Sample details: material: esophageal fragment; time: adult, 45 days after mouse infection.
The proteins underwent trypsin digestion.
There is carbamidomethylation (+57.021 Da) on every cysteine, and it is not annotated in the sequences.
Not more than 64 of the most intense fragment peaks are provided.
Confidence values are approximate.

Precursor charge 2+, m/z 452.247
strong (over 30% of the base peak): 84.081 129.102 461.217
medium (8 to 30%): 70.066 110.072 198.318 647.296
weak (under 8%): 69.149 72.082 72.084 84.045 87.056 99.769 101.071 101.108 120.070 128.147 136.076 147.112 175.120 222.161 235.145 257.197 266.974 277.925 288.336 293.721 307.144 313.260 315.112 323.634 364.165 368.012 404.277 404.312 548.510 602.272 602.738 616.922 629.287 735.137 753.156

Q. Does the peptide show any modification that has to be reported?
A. No modification to report.

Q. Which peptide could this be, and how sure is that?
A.
1. KKWPGCK, almost certain, 99%

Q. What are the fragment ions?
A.
mz,ion
70.066,imm(P)
84.081,imm(K-NH3)
101.108,a1
129.102,y1-H2O
147.112,y1
257.197,b2
307.144,y2
315.112,internal PGC
364.165,y3
461.217,y4
647.296,y5

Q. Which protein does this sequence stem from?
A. Cathepsin B-like cysteine proteinase (P25792), residues 97 to 103; number of other genes with the same peptide: 2.

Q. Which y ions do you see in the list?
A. y1, y2, y3, y4 and y5.